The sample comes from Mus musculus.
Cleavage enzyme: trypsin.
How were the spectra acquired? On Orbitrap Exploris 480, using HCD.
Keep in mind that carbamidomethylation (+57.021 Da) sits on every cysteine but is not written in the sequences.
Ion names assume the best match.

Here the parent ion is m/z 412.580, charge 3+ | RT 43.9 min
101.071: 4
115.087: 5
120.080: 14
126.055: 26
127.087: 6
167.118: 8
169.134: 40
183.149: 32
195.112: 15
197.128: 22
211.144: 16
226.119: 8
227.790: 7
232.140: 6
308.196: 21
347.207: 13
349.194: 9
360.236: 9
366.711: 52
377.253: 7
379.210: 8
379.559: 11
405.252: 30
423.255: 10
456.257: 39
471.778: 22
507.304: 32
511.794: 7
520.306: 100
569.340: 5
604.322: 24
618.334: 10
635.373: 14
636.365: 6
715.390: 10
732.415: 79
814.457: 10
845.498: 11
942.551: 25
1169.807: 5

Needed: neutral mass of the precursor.
1234.718 Da, obtained as 3 × (m/z − 1.00728).

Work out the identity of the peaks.
360.24 → y3
507.30 → y4
732.42 → y6
366.71 → y6^2
845.50 → y7
423.26 → y7^2
942.55 → y8
471.78 → y8^2
520.31 → y9^2
347.21 → y9^3
379.56 → y10^3
197.13 → b2
618.33 → y5-NH3
715.39 → y6-NH3
511.79 → y9-NH3^2
169.13 → a2
167.12 → int. PP-CO
183.15 → int. PL-CO
195.11 → int. PP
211.14 → int. PL
226.12 → int. PQ
308.20 → int. PPL
405.25 → int. PPPL
101.07 → Imm-Q
120.08 → Imm-F

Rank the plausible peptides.
VPPPLPQFGRK (almost certain)